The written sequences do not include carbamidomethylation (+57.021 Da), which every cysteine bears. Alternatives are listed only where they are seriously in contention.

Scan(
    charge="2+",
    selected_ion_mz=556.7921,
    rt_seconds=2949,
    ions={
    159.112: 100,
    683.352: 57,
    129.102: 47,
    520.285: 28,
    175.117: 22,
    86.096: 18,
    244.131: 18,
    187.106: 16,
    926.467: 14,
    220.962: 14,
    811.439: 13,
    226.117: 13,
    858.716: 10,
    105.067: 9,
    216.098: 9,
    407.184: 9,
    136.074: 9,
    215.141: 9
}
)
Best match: SVDKYMTIR [99%]
Explained intensity: 67%; Protein: Isoleucine--tRNA ligase (ileS, Q04JB0); Residues: 676-684; Species: Streptococcus pneumoniae; Residues the ladder does not order: S1-V2, M6-I8
Fragment annotation: a(2) 159.112, y(5) 683.352, y(4) 520.285, y(1) 175.117, immonium L/I 86.096, b(2) 187.106, y(7) 926.467, y(6) 811.439, immonium Y 136.074

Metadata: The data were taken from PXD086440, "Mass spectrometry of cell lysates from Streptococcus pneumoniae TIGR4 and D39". Organisms in this study: Streptococcus pneumoniae TIGR4 and Streptococcus pneumoniae D39. The sample: strain: D39; genotype: wild type; material: cell lysate; extract: size-exclusion fractions 4-5, >10 kDa, SDS-PAGE band. The proteins underwent trypsin digestion. The instrument was Q Exactive HF.